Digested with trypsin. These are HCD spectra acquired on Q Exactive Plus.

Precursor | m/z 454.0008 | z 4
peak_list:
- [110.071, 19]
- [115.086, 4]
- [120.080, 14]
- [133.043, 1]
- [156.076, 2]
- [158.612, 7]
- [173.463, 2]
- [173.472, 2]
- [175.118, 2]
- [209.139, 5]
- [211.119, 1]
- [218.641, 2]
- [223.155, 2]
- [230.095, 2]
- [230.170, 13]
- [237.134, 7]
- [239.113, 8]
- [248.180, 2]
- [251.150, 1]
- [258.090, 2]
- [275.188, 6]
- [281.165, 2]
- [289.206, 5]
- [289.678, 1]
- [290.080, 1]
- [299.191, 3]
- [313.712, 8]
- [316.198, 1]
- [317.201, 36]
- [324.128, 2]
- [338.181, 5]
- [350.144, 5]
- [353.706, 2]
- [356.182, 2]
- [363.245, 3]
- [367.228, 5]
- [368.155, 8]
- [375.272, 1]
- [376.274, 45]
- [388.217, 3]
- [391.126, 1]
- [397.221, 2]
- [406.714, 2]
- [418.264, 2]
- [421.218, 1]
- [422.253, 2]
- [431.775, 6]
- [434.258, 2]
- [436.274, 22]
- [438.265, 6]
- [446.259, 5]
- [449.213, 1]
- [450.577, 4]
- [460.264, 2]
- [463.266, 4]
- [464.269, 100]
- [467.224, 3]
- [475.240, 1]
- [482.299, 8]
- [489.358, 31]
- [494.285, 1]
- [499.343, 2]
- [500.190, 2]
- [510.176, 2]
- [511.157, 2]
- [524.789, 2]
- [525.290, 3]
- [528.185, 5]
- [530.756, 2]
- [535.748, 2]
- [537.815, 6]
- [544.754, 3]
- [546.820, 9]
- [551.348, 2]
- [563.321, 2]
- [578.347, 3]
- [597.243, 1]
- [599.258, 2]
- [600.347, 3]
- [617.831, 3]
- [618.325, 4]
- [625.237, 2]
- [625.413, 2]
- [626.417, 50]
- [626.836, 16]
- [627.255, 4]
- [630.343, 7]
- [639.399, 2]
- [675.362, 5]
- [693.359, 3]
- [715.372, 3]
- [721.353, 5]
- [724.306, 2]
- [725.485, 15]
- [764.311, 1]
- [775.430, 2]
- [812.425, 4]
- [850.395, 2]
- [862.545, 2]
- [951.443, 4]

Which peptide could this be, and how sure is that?
(tmt)-SFPC(cam)ETHVHIK(tmt)
Assignment confidence: high, 99%

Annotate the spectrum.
{"464.269": "b2", "626.417": "y3", "376.274": "y1", "317.201": "b1", "489.358": "y2", "436.274": "a2", "110.071": "imm. H", "626.836": "y8++", "725.485": "y4", "120.080": "imm. F", "230.170": "whole tag", "546.820": "y7++", "239.113": "internal TH", "482.299": "y6++", "313.712": "y3++", "368.155": "internal ETH", "237.134": "internal HV", "431.775": "y5++", "537.815": "y7-H2O++", "675.362": "y9++", "446.259": "b2-H2O", "528.185": "internal C(cam)ETH", "350.144": "internal ETH-H2O", "209.139": "internal HV-CO", "289.206": "a1", "721.353": "b4", "338.181": "internal THV", "951.443": "b6", "618.325": "y8-NH3++", "450.577": "y9+++", "544.754": "b7++", "467.224": "internal ETHV", "617.831": "y8-H2O++", "363.245": "y4++", "693.359": "a4", "724.306": "internal PC(cam)ETHV", "625.237": "internal PC(cam)ETH", "850.395": "b5", "223.155": "internal HI-CO", "230.095": "internal PC(cam)-CO", "862.545": "y5", "258.090": "internal PC(cam)", "535.748": "b7-H2O++", "133.043": "imm. C(cam)", "251.150": "internal HI", "211.119": "internal TH-CO", "391.126": "internal C(cam)ET", "475.240": "internal THVH", "290.080": "internal C(cam)E"}

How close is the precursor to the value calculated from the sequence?
m/z calculated: 454.0012. Resulting error: -1.0 ppm.

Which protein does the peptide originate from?
Homoserine kinase (CTHT_0062710, G0SE72, Chaetomium thermophilum), residues 89 to 99.

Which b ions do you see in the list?
b1, b2, b4, b5, b6 and b7.

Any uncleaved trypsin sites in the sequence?
No missed cleavages.